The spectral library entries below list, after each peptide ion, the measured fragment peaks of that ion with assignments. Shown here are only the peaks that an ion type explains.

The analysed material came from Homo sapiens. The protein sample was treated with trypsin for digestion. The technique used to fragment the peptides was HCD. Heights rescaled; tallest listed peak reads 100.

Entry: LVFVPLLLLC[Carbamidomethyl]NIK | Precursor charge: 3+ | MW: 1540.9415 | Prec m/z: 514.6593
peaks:
647.356 [100.0] y5; 534.270 [84.4] y4; 185.165 [84.2] a2; 760.441 [82.0] y6;
120.081 [72.1] immonium F; 360.228 [59.9] b3; 213.160 [51.0] b2; 873.524 [42.8] y7;
324.228 [39.6] PLL internal; 459.296 [33.2] b4; 388.165 [27.5] LC[Carbamidomethyl]N internal; 669.437 [21.6] b6;
457.280 [20.8] FVPL internal; 1083.661 [17.9] y9; 556.348 [17.3] b5; 431.303 [17.0] a4;
437.311 [14.9] PLLL internal; 501.249 [14.9] LLC[Carbamidomethyl]N internal; 374.243 [14.5] y3; 782.513 [12.4] b7;
310.212 [12.2] VPL internal; 517.244 [10.8] y4-NH3; 147.113 [10.3] y1; 986.606 [9.2] y8
$$$$
Conf.: almost certain, 99%

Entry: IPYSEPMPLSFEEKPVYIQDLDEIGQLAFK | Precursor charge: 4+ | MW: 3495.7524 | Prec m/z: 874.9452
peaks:
663.380 [100.0] y6; 818.372 [54.2] b7; 1020.533 [53.6] y9; 776.464 [40.9] y7;
294.180 [29.4] y2; 590.279 [26.9] b5; 905.507 [22.7] y8; 365.217 [21.8] y3;
1182.576 [19.5] b20²⁺; 1248.644 [19.4] y11; 1028.510 [18.8] b9; 478.301 [17.2] y4;
129.102 [16.6] y1-H2O; 136.075 [15.1] immonium Y; 244.092 [14.4] QD internal; 120.081 [14.2] immonium F;
477.196 [13.3] PYSE internal; 245.076 [13.2] DE internal; 147.112 [13.1] y1; 922.957 [12.9] b16²⁺;
299.171 [12.3] IGQ internal; 1004.493 [12.0] b17²⁺; 360.191 [11.8] PVY internal; 357.175 [11.6] IQD internal;
572.269 [11.2] b5-H2O; 1133.618 [11.2] y10; 1520.695 [10.6] b13; 201.123 [9.6] LS internal;
705.289 [8.9] PYSEPM internal; 1097.531 [8.8] b10-H2O; 1115.543 [8.5] b10; 606.360 [8.3] y5;
229.118 [7.7] DL internal; 211.143 [7.6] b2; 1262.607 [7.4] b11; 1391.650 [7.4] b12;
1061.033 [7.3] b18²⁺; 370.208 [7.2] GQLA internal; 130.086 [7.2] y1-NH3; 716.360 [7.0] PVYIQD internal;
186.087 [6.9] GQ internal; 242.149 [6.9] IQ internal; 488.286 [6.9] KPVY internal; 183.149 [6.7] a2;
197.128 [6.5] PV internal; 887.496 [6.0] y8-H2O; 374.207 [5.9] b3; 358.158 [5.8] LDE internal;
344.143 [5.6] DLD internal; 473.273 [5.5] PVYI internal; 520.238 [5.4] YIQD internal; 340.149 [5.4] LDE-H2O internal;
227.066 [5.1] DE-H2O internal
$$$$
Conf.: highly likely, 85%
Other candidates: PIYSEPMPLSFEEKPVYIQDLDEIGQLAFK [less likely, 10%]